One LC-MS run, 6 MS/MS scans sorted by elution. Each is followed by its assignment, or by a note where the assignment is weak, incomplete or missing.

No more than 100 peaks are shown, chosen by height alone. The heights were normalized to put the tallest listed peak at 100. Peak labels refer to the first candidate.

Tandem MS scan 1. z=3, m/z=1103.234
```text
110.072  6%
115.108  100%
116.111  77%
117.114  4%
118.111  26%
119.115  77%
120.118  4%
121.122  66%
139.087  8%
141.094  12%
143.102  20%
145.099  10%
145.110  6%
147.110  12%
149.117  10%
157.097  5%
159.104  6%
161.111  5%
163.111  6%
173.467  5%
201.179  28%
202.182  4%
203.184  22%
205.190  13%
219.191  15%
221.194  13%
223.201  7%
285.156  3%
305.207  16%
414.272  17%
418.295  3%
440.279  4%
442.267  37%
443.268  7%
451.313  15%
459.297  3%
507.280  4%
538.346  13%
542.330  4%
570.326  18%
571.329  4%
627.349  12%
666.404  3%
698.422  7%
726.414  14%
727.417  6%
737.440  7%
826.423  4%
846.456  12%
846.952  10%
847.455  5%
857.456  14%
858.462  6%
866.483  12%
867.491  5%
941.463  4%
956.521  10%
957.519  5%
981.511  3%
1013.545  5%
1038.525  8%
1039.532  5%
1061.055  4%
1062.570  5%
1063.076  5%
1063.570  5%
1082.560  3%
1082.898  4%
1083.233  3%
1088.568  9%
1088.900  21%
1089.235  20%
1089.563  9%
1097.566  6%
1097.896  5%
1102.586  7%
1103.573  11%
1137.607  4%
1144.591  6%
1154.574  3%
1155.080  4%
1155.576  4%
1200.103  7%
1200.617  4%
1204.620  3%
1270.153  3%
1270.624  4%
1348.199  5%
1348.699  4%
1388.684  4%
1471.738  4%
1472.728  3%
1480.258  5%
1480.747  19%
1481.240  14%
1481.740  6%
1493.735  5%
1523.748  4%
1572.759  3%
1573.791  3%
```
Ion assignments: 110.072 [imm. H]; 115.108 [reporter]; 116.111 [reporter]; 117.114 [reporter]; 118.111 [reporter]; 119.115 [reporter]; 120.118 [reporter]; 121.122 [reporter]; 414.272 [a1]; 442.267 [b1]; 443.268 [b1 iso1]; 451.313 [y1]; 538.346 [y2]; 666.404 [y3]; 737.440 [y4]; 866.483 [y5]; 867.491 [y5 iso1]; 981.511 [y6]; 1038.525 [y7]; 1039.532 [y7 iso1]; 1097.566 [parent-NH3 3+]; 1097.896 [parent-NH3 3+ iso1]; 1137.607 [y8]; 1154.574 [y16 2+]; 1155.080 [y16 2+ iso1]; 1155.576 [y16 2+ iso2]
Possible sequences:
#1 [iTRAQ8plex]-HRGVM[Oxidation]VGMGQK[iTRAQ8plex]DSYVGDEAQSK[iTRAQ8plex]	likely
#2 [iTRAQ8plex]-HRGVMVGM[Oxidation]GQK[iTRAQ8plex]DSYVGDEAQSK[iTRAQ8plex]	long shot

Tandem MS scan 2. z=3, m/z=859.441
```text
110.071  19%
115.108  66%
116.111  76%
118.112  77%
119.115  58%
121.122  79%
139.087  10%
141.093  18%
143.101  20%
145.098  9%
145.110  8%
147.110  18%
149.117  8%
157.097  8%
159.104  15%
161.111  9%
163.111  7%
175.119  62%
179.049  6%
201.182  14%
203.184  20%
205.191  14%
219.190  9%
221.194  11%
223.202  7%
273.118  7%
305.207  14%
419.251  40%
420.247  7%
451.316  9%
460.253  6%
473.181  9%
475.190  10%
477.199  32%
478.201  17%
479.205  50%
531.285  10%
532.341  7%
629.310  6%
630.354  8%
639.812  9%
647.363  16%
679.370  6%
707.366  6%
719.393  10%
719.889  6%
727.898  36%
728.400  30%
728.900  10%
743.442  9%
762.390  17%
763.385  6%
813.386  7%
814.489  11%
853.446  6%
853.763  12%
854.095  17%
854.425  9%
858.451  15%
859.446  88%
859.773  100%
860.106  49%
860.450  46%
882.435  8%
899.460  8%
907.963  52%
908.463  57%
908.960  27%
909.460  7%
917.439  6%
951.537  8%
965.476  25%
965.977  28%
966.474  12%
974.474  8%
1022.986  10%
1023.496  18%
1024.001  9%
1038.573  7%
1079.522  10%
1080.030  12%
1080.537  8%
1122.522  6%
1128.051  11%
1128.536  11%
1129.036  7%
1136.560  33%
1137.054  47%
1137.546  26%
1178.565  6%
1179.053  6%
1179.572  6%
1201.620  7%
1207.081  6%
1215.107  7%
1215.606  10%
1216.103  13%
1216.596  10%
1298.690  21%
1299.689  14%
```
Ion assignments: 110.071 [imm. H]; 115.108 [reporter]; 116.111 [reporter]; 118.112 [reporter]; 119.115 [reporter]; 121.122 [reporter]; 175.119 [y1]; 273.118 [y2-NH3]; 419.251 [b1]; 460.253 [y4]; 531.285 [y5]; 532.341 [b2]; 630.354 [y6]; 639.812 [b9 2+]; 647.363 [b3]; 719.393 [y13-NH3 2+]; 719.889 [y13-NH3 2+ iso1]; 727.898 [y13 2+]; 728.400 [y13 2+ iso1]; 728.900 [y13 2+ iso2]; 743.442 [y7]; 762.390 [b4]; 813.386 [b12 2+]; 814.489 [y8]; 853.446 [parent-H2O 3+]; 853.763 [parent-NH3 3+]; 854.095 [parent-NH3 3+ iso1]; 854.425 [parent-NH3 3+ iso2]; 899.460 [y17-NH3 2+]; 907.963 [y17 2+]; 908.463 [y17 2+ iso1]; 908.960 [y17 2+ iso2]; 909.460 [y17 2+ iso3]; 917.439 [b14 2+]; 951.537 [y9]; 965.476 [y18 2+]; 965.977 [y18 2+ iso1]; 966.474 [y18 2+ iso2]; 1022.986 [y19 2+]; 1023.496 [b16 2+]; 1024.001 [b16 2+ iso1]; 1038.573 [y10]; 1079.522 [y20 2+]; 1080.030 [y20 2+ iso1]; 1080.537 [y20 2+ iso2]; 1122.522 [b8]; 1201.620 [y11]; 1298.690 [y12]; 1299.689 [y12 iso1]
Possible sequences:
#1 [iTRAQ8plex]-NIDDGTSDRPYSHALVAGIDR	near certain
Modified residues: an iTRAQ 8-plex tag on the N-terminus

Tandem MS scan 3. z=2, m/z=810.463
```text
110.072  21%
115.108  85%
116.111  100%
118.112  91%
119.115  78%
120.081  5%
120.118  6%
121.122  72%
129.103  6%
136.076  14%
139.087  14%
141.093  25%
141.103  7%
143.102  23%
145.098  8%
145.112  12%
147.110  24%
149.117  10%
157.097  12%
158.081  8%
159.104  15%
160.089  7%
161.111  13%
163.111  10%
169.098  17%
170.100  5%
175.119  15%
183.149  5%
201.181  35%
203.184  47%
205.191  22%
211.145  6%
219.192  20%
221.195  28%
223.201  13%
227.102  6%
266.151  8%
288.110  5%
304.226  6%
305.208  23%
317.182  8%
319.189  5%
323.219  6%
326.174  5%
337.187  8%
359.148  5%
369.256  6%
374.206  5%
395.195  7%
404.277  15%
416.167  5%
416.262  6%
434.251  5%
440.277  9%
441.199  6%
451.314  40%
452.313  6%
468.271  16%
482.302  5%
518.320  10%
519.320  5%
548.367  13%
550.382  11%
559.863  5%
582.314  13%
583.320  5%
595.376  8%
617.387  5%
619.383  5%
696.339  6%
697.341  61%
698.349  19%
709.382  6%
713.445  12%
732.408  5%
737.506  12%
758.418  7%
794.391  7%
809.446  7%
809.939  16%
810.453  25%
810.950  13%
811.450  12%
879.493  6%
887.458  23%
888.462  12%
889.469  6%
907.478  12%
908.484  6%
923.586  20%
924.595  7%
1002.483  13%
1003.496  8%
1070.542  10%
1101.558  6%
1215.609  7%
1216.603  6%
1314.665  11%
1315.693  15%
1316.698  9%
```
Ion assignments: 115.108 [reporter]; 116.111 [reporter]; 118.112 [reporter]; 119.115 [reporter]; 120.118 [reporter]; 121.122 [reporter]; 136.076 [imm. Y]; 305.208 [tag ion]; 374.206 [int. PIY]; 440.277 [a1]; 451.314 [y1]; 452.313 [y1 iso1]; 468.271 [b1]; 550.382 [y2]; 582.314 [b2]; 583.320 [b2 iso1]; 697.341 [b3]; 698.349 [b3 iso1]; 713.445 [y3]; 794.391 [b4]; 907.478 [b5]; 908.484 [b5 iso1]; 923.586 [y5]; 924.595 [y5 iso1]; 1070.542 [b6]
Possible sequences:
#1 [iTRAQ8plex]-YNDPIYVK[iTRAQ8plex]	near certain
Modified residues: an iTRAQ 8-plex tag on the N-terminus and an iTRAQ 8-plex tag on K8

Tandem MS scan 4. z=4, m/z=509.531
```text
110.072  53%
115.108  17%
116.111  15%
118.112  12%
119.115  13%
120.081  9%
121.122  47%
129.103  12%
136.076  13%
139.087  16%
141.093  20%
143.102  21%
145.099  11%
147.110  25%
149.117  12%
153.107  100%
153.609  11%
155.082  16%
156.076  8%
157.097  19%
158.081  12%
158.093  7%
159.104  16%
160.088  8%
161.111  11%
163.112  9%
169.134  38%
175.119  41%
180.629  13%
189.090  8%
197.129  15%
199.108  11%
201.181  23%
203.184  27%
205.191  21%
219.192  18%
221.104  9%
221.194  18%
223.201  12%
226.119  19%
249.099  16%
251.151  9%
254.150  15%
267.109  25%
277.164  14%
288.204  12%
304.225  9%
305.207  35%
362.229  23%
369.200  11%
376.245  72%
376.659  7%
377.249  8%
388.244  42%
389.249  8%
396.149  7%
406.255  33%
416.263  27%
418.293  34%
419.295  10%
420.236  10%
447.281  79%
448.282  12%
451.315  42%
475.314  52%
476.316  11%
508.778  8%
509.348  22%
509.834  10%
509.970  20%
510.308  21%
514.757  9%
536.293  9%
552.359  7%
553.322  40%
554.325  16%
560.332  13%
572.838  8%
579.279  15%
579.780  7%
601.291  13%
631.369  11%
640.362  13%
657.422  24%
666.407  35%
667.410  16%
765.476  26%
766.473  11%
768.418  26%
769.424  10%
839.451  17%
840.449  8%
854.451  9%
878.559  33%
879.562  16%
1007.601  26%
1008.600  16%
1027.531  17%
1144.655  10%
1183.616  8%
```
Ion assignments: 110.072 [imm. H]; 115.108 [reporter]; 116.111 [reporter]; 118.112 [reporter]; 119.115 [reporter]; 121.122 [reporter]; 158.093 [y1-NH3]; 175.119 [y1]; 226.119 [int. PGA]; 277.164 [y4 2+]; 288.204 [y2]; 396.149 [int. EHE]; 406.255 [b1]; 416.263 [y3]; 475.314 [a2]; 476.316 [a2 iso1]; 514.757 [b7 2+]; 536.293 [y4-NH3]; 553.322 [y4]; 554.325 [y4 iso1]; 560.332 [b3]; 572.838 [y9 2+]; 579.279 [b8 2+]; 579.780 [b8 2+ iso1]; 631.369 [b4]; 666.407 [y5]; 667.410 [y5 iso1]; 765.476 [y6]; 878.559 [y7]; 879.562 [y7 iso1]; 1007.601 [y8]; 1008.600 [y8 iso1]; 1144.655 [y9]
Possible sequences:
#1 [iTRAQ8plex]-TPGAMEHELVLHQLR	near certain
Modified residues: an iTRAQ 8-plex tag on the N-terminus

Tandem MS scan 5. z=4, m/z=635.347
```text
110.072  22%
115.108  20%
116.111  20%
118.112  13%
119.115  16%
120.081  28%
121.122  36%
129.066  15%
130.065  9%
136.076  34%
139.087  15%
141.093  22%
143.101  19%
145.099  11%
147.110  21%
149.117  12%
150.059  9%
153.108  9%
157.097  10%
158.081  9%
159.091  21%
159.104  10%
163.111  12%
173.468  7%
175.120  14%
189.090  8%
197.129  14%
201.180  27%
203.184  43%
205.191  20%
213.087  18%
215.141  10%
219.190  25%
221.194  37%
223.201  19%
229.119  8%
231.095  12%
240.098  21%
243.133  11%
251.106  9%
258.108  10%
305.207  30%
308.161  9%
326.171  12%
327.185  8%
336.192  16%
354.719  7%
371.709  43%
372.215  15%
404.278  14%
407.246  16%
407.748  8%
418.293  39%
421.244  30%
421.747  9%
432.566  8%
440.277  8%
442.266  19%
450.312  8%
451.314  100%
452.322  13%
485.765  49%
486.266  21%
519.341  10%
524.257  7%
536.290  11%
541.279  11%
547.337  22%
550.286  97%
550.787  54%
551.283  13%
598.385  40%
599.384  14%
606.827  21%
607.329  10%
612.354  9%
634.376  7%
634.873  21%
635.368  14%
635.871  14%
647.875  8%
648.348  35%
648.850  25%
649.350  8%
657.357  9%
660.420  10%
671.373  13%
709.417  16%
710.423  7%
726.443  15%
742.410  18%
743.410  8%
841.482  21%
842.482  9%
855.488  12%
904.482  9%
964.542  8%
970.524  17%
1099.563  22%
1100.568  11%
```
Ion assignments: 110.072 [imm. H]; 115.108 [reporter]; 116.111 [reporter]; 118.112 [reporter]; 119.115 [reporter]; 121.122 [reporter]; 197.129 [int. LT-H2O]; 213.087 [int. TE-H2O]; 215.141 [int. LT]; 229.119 [int. VE]; 231.095 [int. TE]; 240.098 [int. EQ-H2O]; 243.133 [int. EL]; 258.108 [int. EQ]; 327.185 [b3-H2O 2+]; 336.192 [b3 2+]; 371.709 [b4 2+]; 421.244 [b5 2+]; 421.747 [b5 2+ iso1]; 442.266 [b1]; 451.314 [y1]; 485.765 [b6 2+]; 486.266 [b6 2+ iso1]; 541.279 [b7-H2O 2+]; 550.286 [b7 2+]; 550.787 [b7 2+ iso1]; 598.385 [y2]; 599.384 [y2 iso1]; 606.827 [b8 2+]; 607.329 [b8 2+ iso1]; 648.348 [b9-H2O 2+]; 648.850 [b9-H2O 2+ iso1]; 649.350 [b9-H2O 2+ iso2]; 657.357 [b9 2+]; 671.373 [b3]; 709.417 [y3-NH3]; 710.423 [y3-NH3 iso1]; 726.443 [y3]; 742.410 [b4]; 743.410 [b4 iso1]; 841.482 [b5]; 842.482 [b5 iso1]; 855.488 [y4]; 970.524 [b6]; 1099.563 [b7]; 1100.568 [b7 iso1]
Possible sequences:
#1 [iTRAQ8plex]-HTQAVEELTEQLEQFK[iTRAQ8plex]	near certain
Modified residues: an iTRAQ 8-plex tag on the N-terminus and an iTRAQ 8-plex tag on K16

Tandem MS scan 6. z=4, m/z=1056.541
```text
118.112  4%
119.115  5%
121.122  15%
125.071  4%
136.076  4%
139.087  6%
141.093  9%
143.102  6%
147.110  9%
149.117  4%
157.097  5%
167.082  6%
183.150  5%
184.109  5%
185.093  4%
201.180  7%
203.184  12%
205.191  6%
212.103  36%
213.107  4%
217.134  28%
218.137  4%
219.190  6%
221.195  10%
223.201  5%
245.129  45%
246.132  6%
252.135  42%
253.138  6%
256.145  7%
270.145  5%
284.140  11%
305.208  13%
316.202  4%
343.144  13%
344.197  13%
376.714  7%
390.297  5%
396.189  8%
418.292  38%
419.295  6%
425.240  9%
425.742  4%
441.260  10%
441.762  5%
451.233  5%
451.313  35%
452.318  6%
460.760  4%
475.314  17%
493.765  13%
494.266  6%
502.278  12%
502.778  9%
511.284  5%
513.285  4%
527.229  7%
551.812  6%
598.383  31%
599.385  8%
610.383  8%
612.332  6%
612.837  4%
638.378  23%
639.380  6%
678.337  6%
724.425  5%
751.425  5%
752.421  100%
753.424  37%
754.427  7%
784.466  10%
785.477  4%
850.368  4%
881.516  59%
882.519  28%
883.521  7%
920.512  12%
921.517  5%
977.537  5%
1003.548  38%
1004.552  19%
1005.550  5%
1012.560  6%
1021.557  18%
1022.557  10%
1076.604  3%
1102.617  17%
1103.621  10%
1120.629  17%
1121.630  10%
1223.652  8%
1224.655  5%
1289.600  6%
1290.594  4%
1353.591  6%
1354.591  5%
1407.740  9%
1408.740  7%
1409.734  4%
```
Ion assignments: 118.112 [reporter]; 119.115 [reporter]; 121.122 [reporter]; 136.076 [imm. Y]; 157.097 [int. PS-CO]; 167.082 [int. PS-H2O]; 184.109 [int. NP-CO]; 185.093 [int. PS]; 212.103 [int. NP]; 213.107 [int. NP iso1]; 217.134 [int. PF-CO]; 218.137 [int. PF-CO iso1]; 245.129 [int. PF]; 246.132 [int. PF iso1]; 252.135 [int. PAT-H2O]; 253.138 [int. PAT-H2O iso1]; 256.145 [int. PW-CO]; 270.145 [int. PAT]; 284.140 [int. PW]; 343.144 [int. PNM]; 344.197 [int. VPF]; 390.297 [a1]; 396.189 [int. PSPN]; 418.292 [b1]; 419.295 [b1 iso1]; 441.260 [y4 2+]; 441.762 [y4 2+ iso1]; 451.313 [y1]; 452.318 [y1 iso1]; 475.314 [b2]; 527.229 [int. PSPNM]; 598.383 [y2]; 599.385 [y2 iso1]; 610.383 [a3]; 612.332 [y7 2+]; 612.837 [y7 2+ iso1]; 638.378 [b3]; 639.380 [b3 iso1]; 678.337 [int. PISGWH]; 724.425 [a4]; 752.421 [b4]; 753.424 [b4 iso1]; 754.427 [b4 iso2]; 784.466 [y3]; 881.516 [y4]; 882.519 [y4 iso1]; 883.521 [y4 iso2]; 920.512 [b6]; 921.517 [b6 iso1]; 1003.548 [b7-H2O]; 1004.552 [b7-H2O iso1]; 1005.550 [b7-H2O iso2]; 1012.560 [y5]; 1021.557 [b7]; 1022.557 [b7 iso1]; 1102.617 [b8-H2O]; 1103.621 [b8-H2O iso1]; 1120.629 [b8]; 1121.630 [b8 iso1]; 1223.652 [y7]; 1224.655 [y7 iso1]; 1407.740 [y9]; 1408.740 [y9 iso1]; 1409.734 [y9 iso2]
Possible sequences:
#1 [iTRAQ8plex]-IGYNPATVPFVPISGWHGDNM[Oxidation]LEPSPNMPWFK[iTRAQ8plex]	near certain
Modified residues: an iTRAQ 8-plex tag on the N-terminus, oxidation on M21 and an iTRAQ 8-plex tag on K32

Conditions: The sample was sourced from Sus scrofa domesticus. The sample: run type: fraction series; strain: Duroc x Landrace x Large White crossbred; material: longissimus dorsi skeletal muscle; multiplexed diets: control (1.31% lysine), lysine deficiency (0.83% lysine), lysine rescue, pooled reference; fraction: 12. The protease used was trypsin. Peptides were fragmented with HCD and the spectra were recorded on Orbitrap Fusion.